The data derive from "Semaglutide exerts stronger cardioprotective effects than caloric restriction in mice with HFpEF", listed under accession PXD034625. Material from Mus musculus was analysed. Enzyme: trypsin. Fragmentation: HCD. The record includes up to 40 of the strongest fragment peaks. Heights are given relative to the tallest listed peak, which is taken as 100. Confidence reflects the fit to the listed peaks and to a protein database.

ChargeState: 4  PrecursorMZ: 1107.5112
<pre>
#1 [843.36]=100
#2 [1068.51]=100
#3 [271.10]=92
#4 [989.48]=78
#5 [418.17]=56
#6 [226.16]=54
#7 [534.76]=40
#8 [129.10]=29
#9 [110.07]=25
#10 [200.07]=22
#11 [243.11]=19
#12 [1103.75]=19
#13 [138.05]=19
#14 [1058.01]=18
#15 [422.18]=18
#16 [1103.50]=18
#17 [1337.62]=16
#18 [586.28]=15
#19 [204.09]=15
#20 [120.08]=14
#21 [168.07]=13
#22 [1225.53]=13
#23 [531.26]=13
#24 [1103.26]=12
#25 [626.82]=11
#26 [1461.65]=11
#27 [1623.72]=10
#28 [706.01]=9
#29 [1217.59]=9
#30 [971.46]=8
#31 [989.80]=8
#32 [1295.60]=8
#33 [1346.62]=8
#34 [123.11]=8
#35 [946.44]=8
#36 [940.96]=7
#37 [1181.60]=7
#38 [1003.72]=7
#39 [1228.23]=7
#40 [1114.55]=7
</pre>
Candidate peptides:
- (fo)-GNAFLDTDNKIEDFTQSC(cam)DLHPGDDLVEALPKPC(cam)PGC(cam)PR - toss-up, 40%
Observed mass: 4426.016 Da
Interpreted peaks:
110.07 immonium H
120.08 immonium F
200.07 b2
226.16 PK internal
243.11 a3
271.10 b3
418.17 b4
422.18 y7 2+
531.26 b5
534.76 y9 2+
586.28 y5
626.82 y11 2+
843.36 y7
940.96 y17 2+
971.46 y8
989.48 y18 2+
1058.01 y19 2+
1068.51 y9
1103.26 precursor-NH3 4+
1103.50 precursor-NH3 4+ isotope
1103.75 precursor-NH3 4+ 2nd isotope
1114.55 y20 2+
1181.60 y10
1217.59 b11
1225.53 b21 2+
1295.60 y23 2+
1346.62 b12
1461.65 b13
1623.72 b29 2+